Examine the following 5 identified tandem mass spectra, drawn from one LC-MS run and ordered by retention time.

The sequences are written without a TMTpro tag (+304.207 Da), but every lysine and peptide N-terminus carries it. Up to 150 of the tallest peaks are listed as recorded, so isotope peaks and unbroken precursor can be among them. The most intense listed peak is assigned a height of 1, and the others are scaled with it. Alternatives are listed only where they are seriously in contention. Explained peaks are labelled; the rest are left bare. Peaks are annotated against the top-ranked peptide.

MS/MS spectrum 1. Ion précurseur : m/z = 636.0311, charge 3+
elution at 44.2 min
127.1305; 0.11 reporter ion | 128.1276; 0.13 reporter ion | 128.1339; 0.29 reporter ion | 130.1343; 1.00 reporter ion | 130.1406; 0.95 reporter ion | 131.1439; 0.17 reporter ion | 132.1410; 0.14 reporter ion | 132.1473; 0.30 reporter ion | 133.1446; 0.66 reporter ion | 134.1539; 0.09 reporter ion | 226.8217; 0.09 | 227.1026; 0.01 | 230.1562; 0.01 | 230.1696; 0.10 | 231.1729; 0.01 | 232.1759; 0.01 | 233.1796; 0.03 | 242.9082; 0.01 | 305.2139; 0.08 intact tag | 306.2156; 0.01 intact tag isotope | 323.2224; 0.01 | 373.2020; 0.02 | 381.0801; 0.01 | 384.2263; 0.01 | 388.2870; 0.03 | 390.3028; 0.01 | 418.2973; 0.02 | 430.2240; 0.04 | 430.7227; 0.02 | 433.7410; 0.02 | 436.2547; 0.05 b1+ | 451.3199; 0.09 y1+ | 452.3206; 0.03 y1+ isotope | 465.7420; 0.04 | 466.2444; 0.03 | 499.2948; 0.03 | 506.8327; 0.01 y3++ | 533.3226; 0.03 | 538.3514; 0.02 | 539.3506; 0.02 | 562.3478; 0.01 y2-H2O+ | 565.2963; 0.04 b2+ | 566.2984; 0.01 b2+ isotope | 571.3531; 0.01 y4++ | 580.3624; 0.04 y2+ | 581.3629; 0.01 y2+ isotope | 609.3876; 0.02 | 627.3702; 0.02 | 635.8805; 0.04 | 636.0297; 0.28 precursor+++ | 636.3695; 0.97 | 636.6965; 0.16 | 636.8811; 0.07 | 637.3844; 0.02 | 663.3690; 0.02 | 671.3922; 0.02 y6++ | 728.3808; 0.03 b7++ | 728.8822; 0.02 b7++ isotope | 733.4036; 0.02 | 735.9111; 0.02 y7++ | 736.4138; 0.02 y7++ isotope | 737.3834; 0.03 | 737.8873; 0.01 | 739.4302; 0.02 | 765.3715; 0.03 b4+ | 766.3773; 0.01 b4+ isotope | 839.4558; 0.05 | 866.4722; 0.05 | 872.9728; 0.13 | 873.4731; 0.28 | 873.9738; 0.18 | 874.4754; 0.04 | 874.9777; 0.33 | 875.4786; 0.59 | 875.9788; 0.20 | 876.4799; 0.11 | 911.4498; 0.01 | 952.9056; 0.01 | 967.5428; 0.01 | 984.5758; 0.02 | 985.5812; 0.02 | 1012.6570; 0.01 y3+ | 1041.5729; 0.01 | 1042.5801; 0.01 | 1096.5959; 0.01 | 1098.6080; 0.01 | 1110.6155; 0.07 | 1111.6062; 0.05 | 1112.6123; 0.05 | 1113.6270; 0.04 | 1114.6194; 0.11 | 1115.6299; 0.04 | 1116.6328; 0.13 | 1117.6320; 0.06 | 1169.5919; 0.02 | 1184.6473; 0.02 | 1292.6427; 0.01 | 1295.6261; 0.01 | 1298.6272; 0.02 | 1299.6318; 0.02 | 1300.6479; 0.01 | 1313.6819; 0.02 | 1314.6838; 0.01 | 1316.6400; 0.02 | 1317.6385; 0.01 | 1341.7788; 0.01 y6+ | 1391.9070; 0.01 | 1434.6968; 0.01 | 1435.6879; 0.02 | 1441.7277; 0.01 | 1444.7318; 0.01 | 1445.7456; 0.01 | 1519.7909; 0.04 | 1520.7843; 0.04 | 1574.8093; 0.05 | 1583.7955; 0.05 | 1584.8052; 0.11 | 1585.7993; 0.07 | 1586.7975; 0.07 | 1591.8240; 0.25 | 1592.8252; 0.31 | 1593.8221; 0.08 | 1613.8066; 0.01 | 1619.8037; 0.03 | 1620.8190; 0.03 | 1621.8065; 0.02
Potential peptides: {"MEAEEKEK": "90%"}
Calculated mass: 1905.0699 Da
Cleavages seen: 6 of 7
Order not fixed by the main ion series: A3-E4

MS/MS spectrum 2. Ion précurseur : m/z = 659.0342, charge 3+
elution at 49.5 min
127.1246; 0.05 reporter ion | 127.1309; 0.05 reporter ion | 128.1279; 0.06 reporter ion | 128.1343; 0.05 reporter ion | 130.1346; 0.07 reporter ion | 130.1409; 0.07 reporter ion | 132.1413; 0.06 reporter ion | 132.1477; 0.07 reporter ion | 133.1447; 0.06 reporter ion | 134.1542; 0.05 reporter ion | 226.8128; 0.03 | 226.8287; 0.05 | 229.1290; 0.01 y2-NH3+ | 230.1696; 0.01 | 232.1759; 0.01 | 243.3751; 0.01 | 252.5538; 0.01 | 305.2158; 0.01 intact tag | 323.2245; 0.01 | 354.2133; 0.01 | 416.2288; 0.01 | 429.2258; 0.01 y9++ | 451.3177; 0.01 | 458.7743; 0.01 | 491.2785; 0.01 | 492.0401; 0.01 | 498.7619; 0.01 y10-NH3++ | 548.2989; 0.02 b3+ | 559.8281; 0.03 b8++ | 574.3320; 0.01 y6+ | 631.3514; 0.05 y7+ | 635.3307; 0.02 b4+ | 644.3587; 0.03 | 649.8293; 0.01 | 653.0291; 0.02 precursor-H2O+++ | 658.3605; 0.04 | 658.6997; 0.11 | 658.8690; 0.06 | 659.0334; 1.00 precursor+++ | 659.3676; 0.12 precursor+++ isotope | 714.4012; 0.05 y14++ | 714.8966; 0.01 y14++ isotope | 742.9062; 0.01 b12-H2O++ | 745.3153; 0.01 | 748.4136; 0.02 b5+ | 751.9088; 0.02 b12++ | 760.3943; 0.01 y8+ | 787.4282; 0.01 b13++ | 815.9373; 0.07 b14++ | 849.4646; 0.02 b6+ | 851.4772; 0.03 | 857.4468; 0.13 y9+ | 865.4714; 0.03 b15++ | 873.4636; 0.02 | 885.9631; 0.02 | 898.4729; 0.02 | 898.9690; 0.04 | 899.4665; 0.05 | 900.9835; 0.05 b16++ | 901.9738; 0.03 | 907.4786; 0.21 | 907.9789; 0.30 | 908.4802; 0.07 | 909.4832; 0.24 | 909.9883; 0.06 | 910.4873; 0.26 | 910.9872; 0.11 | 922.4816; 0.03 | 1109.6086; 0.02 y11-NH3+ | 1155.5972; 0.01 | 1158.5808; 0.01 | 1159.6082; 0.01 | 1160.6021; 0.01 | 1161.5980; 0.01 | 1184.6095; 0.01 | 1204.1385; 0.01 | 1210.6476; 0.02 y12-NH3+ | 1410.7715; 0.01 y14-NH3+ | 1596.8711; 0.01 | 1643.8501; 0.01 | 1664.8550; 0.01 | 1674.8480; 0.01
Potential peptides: {"GGESLTLRPEGTAGVAR": "99%"}
Calculated mass: 1974.0819 Da
Cleavages seen: 13 of 16
Order not fixed by the main ion series: G1-E3, L7-R8

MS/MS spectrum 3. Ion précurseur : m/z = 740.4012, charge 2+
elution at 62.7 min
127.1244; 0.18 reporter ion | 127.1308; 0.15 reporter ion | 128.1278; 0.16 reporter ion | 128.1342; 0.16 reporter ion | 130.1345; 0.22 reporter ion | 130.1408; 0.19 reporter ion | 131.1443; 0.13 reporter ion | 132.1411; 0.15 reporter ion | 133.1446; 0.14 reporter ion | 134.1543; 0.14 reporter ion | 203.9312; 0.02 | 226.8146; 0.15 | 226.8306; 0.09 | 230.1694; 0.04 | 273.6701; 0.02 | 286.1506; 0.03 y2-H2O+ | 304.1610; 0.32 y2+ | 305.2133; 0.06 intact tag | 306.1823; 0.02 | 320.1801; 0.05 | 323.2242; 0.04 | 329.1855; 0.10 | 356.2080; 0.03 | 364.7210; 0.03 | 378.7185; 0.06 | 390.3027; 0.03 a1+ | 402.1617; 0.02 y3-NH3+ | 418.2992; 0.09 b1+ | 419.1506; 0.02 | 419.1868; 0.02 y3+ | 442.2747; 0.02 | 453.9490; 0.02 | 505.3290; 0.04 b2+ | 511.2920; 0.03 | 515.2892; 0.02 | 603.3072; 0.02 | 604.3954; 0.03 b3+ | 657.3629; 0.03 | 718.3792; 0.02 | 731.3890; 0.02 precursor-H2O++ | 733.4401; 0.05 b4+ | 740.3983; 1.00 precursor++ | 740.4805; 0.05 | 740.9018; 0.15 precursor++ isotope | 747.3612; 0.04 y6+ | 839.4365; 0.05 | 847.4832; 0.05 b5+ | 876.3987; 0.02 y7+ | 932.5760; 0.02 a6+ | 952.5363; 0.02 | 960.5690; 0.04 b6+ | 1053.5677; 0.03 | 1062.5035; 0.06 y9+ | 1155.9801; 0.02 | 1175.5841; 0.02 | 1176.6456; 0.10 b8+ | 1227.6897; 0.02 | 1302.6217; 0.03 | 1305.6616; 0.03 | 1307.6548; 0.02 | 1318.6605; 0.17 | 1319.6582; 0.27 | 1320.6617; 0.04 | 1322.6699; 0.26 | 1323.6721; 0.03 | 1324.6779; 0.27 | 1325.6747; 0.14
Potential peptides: {"LSVENLTDER": "99%"}
Calculated mass: 1478.7901 Da
Cleavages seen: 8 of 9
Order not fixed by the main ion series: E9-R10

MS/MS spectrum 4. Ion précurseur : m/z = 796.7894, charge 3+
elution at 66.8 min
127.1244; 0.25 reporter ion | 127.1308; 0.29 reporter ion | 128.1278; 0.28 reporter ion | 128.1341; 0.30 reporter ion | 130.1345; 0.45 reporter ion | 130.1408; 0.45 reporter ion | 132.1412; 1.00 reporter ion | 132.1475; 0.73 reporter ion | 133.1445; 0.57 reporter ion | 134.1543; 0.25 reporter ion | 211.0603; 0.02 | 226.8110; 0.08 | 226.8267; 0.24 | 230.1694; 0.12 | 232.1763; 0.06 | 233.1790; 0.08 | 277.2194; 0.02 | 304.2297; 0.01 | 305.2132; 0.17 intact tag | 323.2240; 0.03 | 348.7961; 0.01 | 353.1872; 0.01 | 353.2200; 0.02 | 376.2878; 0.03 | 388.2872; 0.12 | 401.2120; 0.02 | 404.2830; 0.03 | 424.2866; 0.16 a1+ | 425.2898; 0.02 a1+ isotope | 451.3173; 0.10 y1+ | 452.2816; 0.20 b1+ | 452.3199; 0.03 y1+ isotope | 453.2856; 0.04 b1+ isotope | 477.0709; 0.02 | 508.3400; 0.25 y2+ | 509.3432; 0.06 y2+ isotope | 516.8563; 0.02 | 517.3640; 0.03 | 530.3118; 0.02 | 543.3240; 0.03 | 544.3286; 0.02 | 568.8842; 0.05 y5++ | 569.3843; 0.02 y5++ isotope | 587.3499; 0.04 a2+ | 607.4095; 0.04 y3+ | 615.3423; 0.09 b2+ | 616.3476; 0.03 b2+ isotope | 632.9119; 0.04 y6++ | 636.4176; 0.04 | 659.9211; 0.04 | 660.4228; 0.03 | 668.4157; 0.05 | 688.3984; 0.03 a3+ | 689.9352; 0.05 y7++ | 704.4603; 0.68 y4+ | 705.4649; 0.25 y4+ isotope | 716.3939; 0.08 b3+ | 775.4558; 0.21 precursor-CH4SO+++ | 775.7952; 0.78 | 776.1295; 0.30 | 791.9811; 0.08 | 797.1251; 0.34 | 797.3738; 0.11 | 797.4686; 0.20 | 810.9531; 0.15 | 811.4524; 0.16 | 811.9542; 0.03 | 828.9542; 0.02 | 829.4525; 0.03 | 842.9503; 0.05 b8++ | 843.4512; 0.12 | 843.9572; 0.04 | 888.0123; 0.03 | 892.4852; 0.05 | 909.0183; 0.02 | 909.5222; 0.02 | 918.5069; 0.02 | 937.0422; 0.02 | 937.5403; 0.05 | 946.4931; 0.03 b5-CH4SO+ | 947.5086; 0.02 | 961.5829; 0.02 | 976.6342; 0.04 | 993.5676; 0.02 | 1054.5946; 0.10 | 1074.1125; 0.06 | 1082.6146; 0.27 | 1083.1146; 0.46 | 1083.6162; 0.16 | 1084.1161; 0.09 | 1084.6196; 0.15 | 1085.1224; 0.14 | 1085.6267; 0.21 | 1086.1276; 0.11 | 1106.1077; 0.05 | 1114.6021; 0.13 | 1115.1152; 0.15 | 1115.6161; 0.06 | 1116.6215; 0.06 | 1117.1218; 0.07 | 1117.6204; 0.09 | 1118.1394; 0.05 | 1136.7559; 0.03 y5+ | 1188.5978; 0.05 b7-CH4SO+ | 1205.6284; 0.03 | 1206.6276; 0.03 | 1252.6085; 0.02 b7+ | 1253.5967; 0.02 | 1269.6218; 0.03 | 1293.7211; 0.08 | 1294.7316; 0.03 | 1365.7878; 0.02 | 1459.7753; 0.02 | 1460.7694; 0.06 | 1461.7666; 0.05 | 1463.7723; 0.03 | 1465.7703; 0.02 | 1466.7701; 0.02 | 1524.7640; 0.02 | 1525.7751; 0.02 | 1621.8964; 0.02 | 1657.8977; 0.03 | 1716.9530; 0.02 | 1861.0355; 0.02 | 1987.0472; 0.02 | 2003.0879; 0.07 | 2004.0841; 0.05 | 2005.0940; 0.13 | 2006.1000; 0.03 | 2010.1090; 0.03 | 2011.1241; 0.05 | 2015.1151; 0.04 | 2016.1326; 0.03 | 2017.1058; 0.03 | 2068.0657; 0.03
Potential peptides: {"FYTM[Oxidation]FNQKPVGK": "99%"}
Calculated mass: 2387.3493 Da
Cleavages seen: 10 of 11
Order not fixed by the main ion series: M4-F5

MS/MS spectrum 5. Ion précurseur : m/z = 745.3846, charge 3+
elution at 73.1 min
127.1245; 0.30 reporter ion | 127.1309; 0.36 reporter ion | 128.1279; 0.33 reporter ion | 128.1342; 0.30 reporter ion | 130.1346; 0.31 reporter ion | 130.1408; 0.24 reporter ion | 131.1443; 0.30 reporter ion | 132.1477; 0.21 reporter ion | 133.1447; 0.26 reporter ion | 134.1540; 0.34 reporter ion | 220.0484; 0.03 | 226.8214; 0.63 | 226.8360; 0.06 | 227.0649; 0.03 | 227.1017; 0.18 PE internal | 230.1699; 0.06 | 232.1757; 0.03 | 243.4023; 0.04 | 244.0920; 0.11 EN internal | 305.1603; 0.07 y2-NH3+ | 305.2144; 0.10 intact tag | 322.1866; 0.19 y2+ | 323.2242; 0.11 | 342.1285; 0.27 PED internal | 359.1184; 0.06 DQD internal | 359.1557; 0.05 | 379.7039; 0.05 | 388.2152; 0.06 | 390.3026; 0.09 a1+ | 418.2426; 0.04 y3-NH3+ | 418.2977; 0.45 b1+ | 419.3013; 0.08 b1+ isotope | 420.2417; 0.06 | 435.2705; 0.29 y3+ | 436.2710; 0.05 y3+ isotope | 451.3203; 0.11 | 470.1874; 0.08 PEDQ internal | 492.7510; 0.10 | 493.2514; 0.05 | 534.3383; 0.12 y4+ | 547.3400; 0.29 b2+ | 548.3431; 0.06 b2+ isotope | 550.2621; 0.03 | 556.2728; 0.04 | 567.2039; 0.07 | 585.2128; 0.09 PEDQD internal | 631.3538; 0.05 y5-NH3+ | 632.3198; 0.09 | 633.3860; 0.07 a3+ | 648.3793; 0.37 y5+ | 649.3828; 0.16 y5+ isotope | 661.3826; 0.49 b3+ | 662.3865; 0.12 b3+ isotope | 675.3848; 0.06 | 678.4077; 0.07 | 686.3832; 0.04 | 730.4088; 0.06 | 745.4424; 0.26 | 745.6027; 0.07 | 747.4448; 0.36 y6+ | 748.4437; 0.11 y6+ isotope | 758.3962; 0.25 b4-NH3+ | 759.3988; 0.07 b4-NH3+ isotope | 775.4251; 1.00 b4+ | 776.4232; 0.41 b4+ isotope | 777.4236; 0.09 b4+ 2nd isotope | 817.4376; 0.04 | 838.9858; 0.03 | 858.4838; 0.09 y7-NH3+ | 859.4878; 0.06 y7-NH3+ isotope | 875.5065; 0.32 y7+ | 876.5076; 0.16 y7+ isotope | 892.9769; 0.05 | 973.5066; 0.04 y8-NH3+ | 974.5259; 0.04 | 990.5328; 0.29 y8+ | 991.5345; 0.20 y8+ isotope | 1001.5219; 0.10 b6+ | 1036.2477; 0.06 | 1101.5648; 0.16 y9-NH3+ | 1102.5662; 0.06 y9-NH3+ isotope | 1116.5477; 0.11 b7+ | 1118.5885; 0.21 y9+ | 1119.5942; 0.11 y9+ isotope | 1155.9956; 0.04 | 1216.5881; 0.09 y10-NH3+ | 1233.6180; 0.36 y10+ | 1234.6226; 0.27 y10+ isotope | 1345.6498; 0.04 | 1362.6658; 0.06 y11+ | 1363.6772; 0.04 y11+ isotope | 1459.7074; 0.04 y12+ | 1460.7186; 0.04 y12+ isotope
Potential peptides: {"LENNPEDQDQVNVLFR": "99%"}
Calculated mass: 2233.1300 Da
Cleavages seen: 14 of 15
Order not fixed by the main ion series: F15-R16

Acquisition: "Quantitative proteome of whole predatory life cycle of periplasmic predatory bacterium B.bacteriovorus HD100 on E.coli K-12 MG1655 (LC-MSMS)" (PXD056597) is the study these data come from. The sample analysed here came from Bdellovibrio bacteriovorus HD100. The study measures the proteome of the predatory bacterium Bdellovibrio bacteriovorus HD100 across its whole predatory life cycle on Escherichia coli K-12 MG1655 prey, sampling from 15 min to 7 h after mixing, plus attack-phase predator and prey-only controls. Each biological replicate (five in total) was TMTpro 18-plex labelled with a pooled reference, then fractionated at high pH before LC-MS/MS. Peptides were generated by digestion with trypsin. Acquisition instrument: Orbitrap Fusion Lumos.